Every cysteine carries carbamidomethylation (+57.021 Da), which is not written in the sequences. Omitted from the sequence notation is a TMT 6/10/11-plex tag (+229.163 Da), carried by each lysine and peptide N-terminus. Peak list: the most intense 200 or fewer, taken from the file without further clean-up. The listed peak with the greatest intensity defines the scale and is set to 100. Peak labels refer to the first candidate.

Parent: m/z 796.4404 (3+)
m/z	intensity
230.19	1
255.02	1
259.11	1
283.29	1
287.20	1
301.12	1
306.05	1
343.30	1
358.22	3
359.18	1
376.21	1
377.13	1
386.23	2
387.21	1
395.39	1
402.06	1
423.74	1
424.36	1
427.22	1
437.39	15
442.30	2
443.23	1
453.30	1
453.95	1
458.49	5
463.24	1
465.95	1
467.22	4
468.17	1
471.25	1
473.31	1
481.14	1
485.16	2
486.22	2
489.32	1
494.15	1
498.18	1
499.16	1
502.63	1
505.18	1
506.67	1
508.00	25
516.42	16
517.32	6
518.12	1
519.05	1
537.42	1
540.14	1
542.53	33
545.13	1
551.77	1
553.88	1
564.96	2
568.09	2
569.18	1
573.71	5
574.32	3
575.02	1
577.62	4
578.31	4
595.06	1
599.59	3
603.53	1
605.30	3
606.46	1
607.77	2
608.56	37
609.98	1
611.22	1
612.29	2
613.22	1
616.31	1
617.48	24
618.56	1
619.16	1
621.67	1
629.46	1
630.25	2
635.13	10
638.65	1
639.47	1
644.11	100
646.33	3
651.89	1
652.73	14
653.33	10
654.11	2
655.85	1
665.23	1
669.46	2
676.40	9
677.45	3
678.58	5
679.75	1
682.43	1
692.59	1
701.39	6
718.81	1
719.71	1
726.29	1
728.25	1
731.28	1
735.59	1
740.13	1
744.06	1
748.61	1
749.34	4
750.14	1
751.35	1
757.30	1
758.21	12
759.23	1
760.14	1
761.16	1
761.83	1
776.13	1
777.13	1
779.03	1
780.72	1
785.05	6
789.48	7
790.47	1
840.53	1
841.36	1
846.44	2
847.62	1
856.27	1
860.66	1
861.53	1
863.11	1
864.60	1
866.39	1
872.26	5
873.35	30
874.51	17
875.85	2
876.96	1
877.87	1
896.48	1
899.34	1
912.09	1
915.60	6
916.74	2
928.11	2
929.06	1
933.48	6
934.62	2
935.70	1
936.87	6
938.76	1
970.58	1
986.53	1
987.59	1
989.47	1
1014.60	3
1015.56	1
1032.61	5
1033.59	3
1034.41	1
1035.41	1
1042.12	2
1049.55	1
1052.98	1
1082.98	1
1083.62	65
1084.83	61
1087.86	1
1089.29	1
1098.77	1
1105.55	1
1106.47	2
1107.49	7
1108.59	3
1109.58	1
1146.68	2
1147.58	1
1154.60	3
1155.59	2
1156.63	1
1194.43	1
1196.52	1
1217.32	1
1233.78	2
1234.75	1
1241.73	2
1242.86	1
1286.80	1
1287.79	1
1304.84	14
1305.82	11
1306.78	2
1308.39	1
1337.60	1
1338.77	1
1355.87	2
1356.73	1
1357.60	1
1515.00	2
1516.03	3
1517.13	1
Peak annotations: y4 at 516.42, y7 at 873.35, y7^2 at 437.39, y9 at 1083.62, y9^2 at 542.53, y10 at 1154.60, y12 at 1355.87, y12^2 at 678.58, b3 at 605.30, b4 at 676.40, b5 at 789.48, b7 at 933.48, b8 at 1032.61, b10 at 1233.78, b10^2 at 617.48, b11 at 1304.84, b11^2 at 652.73, b12^2 at 701.39, b13 at 1515.00, b13^2 at 758.21, b15^2 at 872.26, b7-18 at 915.60, b10-18^2 at 608.56, b11-18^2 at 644.11, y4 13C at 517.32, b3 13C at 606.46, b4 13C at 677.45, b5 13C at 790.47, y7 13C at 874.51, b7-18 13C at 916.74, b7 13C at 934.62, b8 13C at 1033.59, y10 13C at 1155.59, b10 13C at 1234.75, b11 13C at 1305.82, y12 13C at 1356.73
Rank 1: LVYALGSVNSAPLPMEPIMR
Probability: 99%
Modifications: only the fixed ones | Chemical formula: C105[13C]4H180N25[15N]O29S2 | Mass error: +1.6 ppm | Explained intensity: 62% | From protein: Flavo-diiron protein FprA1 (PAPYR_9608, A0ABQ8UF57) | Position in protein: 1031-1050

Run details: Sampled organism(s): Paratrimastix pyriformis. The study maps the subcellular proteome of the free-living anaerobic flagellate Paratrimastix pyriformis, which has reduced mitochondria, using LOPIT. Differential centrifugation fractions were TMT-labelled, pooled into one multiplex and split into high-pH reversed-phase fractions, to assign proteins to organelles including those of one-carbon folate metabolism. Experimental condition: material: cells; tmt channels: differential centrifugation subcellular fractions (LOPIT). The digesting enzyme was trypsin. Peptides were fragmented with CID and the spectra were recorded on Orbitrap Fusion. Fragments were measured at unit resolution, so match them within 0.5 m/z.